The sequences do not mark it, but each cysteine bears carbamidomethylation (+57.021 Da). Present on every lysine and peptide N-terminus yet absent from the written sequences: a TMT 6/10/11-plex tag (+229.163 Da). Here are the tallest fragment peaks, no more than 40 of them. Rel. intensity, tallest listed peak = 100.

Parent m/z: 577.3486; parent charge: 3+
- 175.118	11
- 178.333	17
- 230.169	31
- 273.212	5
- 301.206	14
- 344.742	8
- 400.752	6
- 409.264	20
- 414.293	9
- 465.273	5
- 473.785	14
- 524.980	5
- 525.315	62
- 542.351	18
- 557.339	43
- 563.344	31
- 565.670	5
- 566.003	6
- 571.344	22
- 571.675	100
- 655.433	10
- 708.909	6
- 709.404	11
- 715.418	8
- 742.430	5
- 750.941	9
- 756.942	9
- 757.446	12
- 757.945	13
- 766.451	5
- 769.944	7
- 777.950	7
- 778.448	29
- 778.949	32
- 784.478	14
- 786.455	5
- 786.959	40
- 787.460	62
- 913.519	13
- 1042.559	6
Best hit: ALQLEEERKR - almost certain, 99%
PTMs: only the fixed ones; Monoisotopic mass: 1729.0252 Da; Share of listed intensity explained: 44%; Backbone bonds with an ion: 8 of 9; Protein's organism: Homo sapiens; Observed mass: 1729.024 Da
Peak annotations: 175.118 -> y1; 344.742 -> y3^2; 409.264 -> y4^2; 473.785 -> y5^2; 715.418 -> y9^2; 301.206 -> b1; 414.293 -> b2; 542.351 -> b3; 655.433 -> b4; 784.478 -> b5; 913.519 -> b6; 1042.559 -> b7; 400.752 -> y4-NH3^2; 465.273 -> y5-NH3^2; 769.944 -> b9-NH3^2; 273.212 -> a1; 571.344 -> precursor-H2O^3; 571.675 -> precursor-NH3^3; 230.169 -> tag ion

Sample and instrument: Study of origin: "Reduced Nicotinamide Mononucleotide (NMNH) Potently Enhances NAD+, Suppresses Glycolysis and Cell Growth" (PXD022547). The sample analysed here came from Homo sapiens. Sample conditions: material: cultured cells. Digestion enzyme: trypsin. Peptides were fragmented with HCD and the spectra were recorded on Orbitrap Fusion Lumos.